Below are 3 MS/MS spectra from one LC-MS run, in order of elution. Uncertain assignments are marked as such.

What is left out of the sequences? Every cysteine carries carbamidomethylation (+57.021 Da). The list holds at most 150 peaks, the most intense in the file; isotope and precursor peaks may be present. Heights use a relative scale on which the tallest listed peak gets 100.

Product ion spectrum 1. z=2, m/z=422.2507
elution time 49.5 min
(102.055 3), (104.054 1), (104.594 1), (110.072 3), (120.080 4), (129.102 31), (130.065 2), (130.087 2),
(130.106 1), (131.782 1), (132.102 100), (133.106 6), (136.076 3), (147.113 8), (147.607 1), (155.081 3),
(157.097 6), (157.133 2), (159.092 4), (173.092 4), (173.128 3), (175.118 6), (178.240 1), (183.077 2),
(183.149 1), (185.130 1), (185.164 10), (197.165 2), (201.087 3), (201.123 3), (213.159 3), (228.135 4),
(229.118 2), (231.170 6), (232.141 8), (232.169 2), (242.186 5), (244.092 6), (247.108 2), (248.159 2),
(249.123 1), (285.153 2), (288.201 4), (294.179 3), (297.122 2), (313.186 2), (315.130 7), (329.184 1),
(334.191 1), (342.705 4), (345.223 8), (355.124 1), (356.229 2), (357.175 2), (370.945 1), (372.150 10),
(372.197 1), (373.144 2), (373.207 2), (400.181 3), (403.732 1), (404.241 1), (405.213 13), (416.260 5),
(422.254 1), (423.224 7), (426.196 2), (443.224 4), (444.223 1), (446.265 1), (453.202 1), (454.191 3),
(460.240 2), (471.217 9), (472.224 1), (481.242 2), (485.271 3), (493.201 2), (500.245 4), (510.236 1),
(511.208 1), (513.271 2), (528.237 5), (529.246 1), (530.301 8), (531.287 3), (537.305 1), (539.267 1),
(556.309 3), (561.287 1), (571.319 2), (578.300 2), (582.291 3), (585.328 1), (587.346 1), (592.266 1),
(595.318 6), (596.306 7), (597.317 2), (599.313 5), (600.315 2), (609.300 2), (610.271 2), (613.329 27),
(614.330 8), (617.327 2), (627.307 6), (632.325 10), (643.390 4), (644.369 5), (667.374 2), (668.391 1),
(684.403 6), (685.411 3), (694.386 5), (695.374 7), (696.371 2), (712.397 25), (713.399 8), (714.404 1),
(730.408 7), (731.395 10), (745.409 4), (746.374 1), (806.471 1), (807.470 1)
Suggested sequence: LKNEAGVL (95%)
Modifications: none
Peak labels:
- 132.102: y1
- 231.170: y2
- 730.408: y7
- 242.186: b2
- 356.229: b3
- 485.271: b4
- 556.309: b5
- 613.329: b6
- 712.397: b7
- 213.159: y2-H2O
- 595.318: b6-H2O
- 596.306: b6-NH3
- 694.386: b7-H2O
- 695.374: b7-NH3
- 684.403: a7
- 228.135: internal AGV
- 315.130: internal NEA
- 357.175: internal EAGV
- 372.150: internal NEAG
- 443.224: internal KNEA
- 102.055: imm(E)
- 133.106: y1 M+1
- 444.223: internal KNEA M+1
- 614.330: b6 M+1
- 685.411: a7 M+1
- 696.371: b7-NH3 M+1
- 713.399: b7 M+1
- 714.404: b7 M+2

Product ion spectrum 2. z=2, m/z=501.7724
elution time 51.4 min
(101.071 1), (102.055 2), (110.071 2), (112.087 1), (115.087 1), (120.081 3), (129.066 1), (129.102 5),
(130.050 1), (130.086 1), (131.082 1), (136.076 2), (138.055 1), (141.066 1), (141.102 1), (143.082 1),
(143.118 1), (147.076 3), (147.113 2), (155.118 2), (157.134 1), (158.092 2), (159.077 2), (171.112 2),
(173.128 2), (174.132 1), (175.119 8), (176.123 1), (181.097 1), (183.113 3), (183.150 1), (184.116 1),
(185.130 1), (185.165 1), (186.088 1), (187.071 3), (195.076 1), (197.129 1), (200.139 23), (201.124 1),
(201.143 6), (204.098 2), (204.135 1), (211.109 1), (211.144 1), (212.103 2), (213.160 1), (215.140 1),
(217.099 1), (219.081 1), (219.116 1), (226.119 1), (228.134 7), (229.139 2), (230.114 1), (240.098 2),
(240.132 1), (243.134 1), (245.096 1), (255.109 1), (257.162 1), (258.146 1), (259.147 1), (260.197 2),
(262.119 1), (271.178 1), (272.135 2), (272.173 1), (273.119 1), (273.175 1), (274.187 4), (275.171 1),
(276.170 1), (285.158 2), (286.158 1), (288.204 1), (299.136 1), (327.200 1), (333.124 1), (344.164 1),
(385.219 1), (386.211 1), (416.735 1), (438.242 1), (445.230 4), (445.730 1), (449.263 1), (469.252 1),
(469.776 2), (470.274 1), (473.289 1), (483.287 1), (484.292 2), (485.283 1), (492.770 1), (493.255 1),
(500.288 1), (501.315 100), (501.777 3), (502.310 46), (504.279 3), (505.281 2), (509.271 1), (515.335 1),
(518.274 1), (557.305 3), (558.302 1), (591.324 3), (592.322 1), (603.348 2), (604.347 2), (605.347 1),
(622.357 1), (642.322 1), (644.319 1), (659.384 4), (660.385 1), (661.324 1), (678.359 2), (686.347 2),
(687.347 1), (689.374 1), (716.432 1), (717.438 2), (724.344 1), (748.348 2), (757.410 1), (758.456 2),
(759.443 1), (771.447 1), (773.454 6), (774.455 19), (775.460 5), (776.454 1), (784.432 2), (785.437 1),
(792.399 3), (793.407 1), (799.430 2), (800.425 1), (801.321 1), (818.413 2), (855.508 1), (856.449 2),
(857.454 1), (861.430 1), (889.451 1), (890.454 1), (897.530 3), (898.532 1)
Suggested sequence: no peptide assigned

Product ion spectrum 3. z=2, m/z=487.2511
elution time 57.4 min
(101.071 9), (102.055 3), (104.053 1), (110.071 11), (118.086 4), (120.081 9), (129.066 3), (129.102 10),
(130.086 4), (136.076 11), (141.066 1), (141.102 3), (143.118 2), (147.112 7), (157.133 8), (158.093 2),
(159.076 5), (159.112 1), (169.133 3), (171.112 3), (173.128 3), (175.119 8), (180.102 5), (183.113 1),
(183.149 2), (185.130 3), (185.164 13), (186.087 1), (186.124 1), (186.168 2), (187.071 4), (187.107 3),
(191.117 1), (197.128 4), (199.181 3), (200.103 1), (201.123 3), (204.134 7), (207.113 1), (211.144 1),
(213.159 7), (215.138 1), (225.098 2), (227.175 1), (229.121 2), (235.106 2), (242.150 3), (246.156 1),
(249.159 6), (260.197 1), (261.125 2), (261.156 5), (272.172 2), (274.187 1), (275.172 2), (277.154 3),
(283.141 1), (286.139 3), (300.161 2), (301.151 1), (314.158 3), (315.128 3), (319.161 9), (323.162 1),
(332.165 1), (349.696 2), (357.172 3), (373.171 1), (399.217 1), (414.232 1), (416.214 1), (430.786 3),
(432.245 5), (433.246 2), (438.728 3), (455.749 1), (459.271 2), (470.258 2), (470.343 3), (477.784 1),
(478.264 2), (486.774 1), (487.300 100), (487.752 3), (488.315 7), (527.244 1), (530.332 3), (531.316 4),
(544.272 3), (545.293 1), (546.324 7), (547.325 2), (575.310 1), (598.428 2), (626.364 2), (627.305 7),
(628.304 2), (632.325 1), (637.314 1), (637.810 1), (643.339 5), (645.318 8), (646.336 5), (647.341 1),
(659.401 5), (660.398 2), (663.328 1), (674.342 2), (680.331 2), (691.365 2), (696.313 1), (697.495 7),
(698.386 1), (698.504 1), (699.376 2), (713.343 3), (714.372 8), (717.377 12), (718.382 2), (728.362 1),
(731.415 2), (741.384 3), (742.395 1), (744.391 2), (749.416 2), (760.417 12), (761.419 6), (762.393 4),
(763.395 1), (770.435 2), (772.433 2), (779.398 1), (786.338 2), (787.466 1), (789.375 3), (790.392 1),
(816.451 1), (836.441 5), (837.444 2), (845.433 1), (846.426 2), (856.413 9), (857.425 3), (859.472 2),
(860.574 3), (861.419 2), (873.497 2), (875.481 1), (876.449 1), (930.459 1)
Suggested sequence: GALRVEDDV (55%)
Peak labels:
- 118.086: y1
- 845.433: y7
- 129.066: b2
- 242.150: b3
- 249.159: b5^2
- 626.364: b6
- 741.384: b7
- 856.413: b8
- 191.117: b4-NH3^2
- 101.071: a2
- 102.055: imm(E)
Further peaks fit a co-eluting peptide: VLTEAAIAGK, 2+, precursor 486.79. Ions: y1 147.112, y2 204.134, b2 213.159, y3 275.172, y6 530.332, y8 760.417, y9 873.497

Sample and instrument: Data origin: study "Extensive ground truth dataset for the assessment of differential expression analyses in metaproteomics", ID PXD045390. The protease here was trypsin. Precursors were fragmented using HCD; instrument: Orbitrap Exploris 480.